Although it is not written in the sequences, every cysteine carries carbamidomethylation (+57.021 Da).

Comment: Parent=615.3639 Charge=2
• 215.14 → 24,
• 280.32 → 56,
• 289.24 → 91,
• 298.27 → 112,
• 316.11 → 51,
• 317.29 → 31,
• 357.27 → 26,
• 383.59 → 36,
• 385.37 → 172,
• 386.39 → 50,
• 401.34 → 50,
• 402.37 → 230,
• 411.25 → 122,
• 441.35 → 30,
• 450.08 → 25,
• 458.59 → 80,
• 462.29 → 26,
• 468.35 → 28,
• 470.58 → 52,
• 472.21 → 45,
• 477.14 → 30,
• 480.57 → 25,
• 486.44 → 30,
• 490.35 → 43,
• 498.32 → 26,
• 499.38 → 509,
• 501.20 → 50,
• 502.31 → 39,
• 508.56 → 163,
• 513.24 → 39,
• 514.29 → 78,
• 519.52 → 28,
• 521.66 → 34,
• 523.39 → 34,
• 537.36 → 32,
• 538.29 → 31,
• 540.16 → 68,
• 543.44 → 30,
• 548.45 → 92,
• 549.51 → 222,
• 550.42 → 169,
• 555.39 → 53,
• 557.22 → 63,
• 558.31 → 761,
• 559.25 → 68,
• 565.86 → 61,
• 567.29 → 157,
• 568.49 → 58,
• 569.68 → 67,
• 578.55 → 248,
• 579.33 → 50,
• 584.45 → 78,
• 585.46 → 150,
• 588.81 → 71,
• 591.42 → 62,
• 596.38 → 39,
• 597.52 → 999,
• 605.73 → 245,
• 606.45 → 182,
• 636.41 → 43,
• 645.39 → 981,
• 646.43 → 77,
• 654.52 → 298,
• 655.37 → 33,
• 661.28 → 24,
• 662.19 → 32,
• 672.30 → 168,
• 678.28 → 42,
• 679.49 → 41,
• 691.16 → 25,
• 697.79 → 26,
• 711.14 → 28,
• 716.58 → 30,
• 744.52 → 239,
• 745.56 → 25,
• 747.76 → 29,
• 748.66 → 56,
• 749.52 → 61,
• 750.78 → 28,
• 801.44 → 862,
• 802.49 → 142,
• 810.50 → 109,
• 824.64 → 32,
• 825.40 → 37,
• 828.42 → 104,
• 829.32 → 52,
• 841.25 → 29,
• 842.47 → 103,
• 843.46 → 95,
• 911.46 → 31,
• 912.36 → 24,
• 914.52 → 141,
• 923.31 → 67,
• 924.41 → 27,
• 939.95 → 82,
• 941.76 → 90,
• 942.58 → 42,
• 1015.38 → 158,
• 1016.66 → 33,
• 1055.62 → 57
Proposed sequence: ITTLGVSGVINR [99%]
Modified residues: none | Monoisotopic mass: 1228.7139 Da | Precursor error: -0.6 ppm | Cleavages seen: 10 of 11 | From protein: Peptidase S8/S53 domain-containing protein (M408DRAFT_16108, A0A0C3BCK6) | Protein positions: 390-401 | Protein's organism: Serendipita vermifera | Order not fixed by the main ion series: I1-T2
Interpreted peaks: 215.14 -> b2 | 289.24 -> y2 | 298.27 -> b3-H2O | 316.11 -> b3 | 402.37 -> y3 | 411.25 -> b4-H2O | 468.35 -> b5-H2O | 499.38 -> y10-H2O(2+) | 501.20 -> y4 | 508.56 -> y10(2+) | 558.31 -> y5 | 559.25 -> y5 M+1 | 567.29 -> b6-H2O | 568.49 -> b6-H2O M+1 | 585.46 -> b6 | 606.45 -> parent-H2O(2+) | 645.39 -> y6 | 646.43 -> y6 M+1 | 672.30 -> b7 | 744.52 -> y7 | 745.56 -> y7 M+1 | 801.44 -> y8 | 802.49 -> y8 M+1 | 810.50 -> b9-H2O | 828.42 -> b9 | 829.32 -> b9 M+1 | 914.52 -> y9 | 941.76 -> b10 | 942.58 -> b10 M+1 | 1015.38 -> y10 | 1055.62 -> b11

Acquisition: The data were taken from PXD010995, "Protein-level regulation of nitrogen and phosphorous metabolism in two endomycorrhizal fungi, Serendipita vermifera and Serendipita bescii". This sample is of Serendipita vermifera MAFF 305830 origin. The sample: method: 2D LC-MS/MS, LTQ Orbitrap. Proteolysis was carried out with trypsin. Fragment tolerance: 0.5 m/z.